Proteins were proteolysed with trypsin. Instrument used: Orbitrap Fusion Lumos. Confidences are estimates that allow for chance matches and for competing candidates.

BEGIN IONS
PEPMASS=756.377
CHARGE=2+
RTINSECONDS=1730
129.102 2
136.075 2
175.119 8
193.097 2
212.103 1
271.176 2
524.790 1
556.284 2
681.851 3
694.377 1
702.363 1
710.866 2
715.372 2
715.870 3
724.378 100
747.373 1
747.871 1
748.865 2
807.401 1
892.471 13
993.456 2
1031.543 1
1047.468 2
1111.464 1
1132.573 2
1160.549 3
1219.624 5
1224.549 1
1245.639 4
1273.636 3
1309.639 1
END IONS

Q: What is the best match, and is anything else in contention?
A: M[+15.9949]QSTRPAGCYLIR
Est. probability: 0.99

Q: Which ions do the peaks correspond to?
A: [(175.119, "y1 +R"), (724.378, "y6"), (892.471, "y8 +PA"), (524.790, "y9++ +R"), (1111.464, "b10"), (1224.549, "b11 +L"), (271.176, "y2-NH3"), (1031.543, "y9-NH3"), (1219.624, "y11-NH3"), (212.103, "b2-CH4SO"), (556.284, "b5-CH4SO"), (1047.468, "b10-CH4SO"), (1160.549, "b11-CH4SO"), (1273.636, "b12-CH4SO"), (747.373, "parent-H2O++"), (136.075, "imm Y"), (747.871, "parent-H2O++ 13C")]